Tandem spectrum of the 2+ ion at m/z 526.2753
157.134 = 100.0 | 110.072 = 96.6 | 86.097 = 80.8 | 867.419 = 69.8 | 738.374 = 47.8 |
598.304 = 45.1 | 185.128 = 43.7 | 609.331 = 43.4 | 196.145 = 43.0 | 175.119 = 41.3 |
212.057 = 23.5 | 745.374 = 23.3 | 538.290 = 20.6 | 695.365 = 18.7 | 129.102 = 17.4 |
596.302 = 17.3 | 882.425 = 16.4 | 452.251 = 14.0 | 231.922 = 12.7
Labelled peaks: {"immonium L/I": 86.097, "a2": 157.134, "y1": 175.119, "b2": 185.128, "y4": 538.290, "y5": 609.331, "y6": 738.374, "y7": 867.419}
Proposed peptides:
* ALEEASLYR [confident, 99%]
Modifications: none; Monoisotopic mass: 1050.5346 Da; Error: +1.4 ppm; Matched intensity: 58%; Bonds covered: 5 of 8; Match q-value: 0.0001; Protein match: Transcription-repair-coupling factor (mfd, A0AAD3ZZ97)

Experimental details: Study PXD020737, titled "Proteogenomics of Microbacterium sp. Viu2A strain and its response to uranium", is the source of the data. Sample: Microbacterium sp. Sample details: strain: Viu2A. Proteolytic enzyme: trypsin. The measurements were made on Q Exactive HF.